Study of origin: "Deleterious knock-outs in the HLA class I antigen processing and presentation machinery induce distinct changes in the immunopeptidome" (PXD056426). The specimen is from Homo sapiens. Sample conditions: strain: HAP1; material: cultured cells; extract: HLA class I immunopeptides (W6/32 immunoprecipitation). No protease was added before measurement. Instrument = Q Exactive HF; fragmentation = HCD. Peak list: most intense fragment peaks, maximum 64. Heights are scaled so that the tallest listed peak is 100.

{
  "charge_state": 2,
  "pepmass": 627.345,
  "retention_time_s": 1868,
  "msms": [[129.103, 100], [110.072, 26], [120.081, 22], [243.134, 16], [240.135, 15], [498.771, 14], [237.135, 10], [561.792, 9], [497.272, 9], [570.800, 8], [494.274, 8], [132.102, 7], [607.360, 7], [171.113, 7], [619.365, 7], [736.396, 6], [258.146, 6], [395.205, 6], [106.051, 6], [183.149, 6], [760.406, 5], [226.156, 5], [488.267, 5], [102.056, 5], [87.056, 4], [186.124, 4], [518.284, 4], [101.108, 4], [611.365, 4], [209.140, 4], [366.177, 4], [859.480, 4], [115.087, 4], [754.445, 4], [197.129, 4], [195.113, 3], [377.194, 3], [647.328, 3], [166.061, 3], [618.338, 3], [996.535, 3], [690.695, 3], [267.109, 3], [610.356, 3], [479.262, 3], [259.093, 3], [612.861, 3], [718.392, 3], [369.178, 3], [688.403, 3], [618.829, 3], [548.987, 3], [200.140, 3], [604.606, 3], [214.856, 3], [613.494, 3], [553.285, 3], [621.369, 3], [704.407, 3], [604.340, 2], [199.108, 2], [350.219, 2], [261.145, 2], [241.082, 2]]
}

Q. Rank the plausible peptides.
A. {"KEHVIEKEEL": "very strong, 99%"}

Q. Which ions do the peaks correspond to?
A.
y1 132.102
y2 261.145
y4 518.284
y5 647.328
y6 760.406
y7 859.480
y8 996.535
y8++ 498.771
b2 258.146
b3 395.205
b4 494.274
b5 607.360
b6 736.396
b8++ 497.272
b9++ 561.792
y2-H2O 243.134
b2-H2O 240.135
b3-H2O 377.194
b6-H2O 718.392
b8-H2O++ 488.267
b9-NH3++ 553.285
a1 101.108
prec-H2O++ 618.338
prec-NH3++ 618.829
internal-HVI 350.219
internal-EHV 366.177
internal-EHVI 479.262
imm(E) 102.056
imm(H) 110.072